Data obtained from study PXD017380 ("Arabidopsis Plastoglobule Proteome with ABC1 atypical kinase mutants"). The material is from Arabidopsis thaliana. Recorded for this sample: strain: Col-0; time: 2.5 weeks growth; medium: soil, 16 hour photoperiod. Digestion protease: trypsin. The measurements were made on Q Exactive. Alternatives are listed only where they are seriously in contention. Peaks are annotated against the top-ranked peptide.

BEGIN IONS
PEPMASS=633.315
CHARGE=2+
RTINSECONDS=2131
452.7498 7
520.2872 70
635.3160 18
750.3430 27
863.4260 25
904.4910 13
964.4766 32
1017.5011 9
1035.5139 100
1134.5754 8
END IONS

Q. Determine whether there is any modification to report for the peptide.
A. No, none to report.

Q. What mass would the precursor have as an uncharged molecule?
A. The neutral mass is 1264.615 Da, from (m/z − 1.00728) × 2.

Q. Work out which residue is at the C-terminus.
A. R = arginine.

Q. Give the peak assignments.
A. 520.2872 -> y4; 635.3160 -> y5 +D; 750.3430 -> y6 +D; 863.4260 -> y7 +L; 964.4766 -> y8 +T; 1035.5139 -> y9 +A; 1134.5754 -> y10 +V; 1017.5011 -> y9-H2O

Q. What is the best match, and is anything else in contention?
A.
- MVATLDDPFTR	99%

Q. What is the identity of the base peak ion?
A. m/z 1035.5139 corresponds to y9, i.e. the last 9 residues (ATLDDPFTR), charge 1+.